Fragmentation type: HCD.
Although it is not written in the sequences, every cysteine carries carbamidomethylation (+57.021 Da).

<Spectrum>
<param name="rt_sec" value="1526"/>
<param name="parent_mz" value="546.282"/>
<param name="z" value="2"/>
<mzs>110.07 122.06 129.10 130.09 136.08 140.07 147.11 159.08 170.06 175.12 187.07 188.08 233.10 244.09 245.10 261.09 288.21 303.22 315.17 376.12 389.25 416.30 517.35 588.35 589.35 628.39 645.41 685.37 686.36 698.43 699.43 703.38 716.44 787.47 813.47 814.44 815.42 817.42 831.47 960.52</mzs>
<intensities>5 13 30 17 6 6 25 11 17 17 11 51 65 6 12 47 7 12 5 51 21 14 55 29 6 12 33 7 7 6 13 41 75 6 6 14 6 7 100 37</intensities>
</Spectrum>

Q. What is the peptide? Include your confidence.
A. MEDAQTLRK
Match confidence: firm, 99%

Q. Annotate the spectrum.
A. y(1)-H2O+ = 129.10; y(1)-NH3+ = 130.09; y(1)+ = 147.11; internal DA-CO = 159.08; internal DA = 187.07; a(2)+ = 233.10; b(2)+ = 261.09; y(2)+ = 303.22; b(3)+ = 376.12; y(3)+ = 416.30; y(4)+ = 517.35; y(5)+ = 645.41; y(6)+ = 716.44; y(7)-H2O+ = 813.47; y(7)+ = 831.47; y(8)+ = 960.52

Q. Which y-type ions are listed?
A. y1, y2, y3, y4, y5, y6, y7 and y8.

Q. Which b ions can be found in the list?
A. b2 and b3.

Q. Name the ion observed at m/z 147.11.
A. m/z 147.11, ion y(1)+, the last residue (K), charge 1+.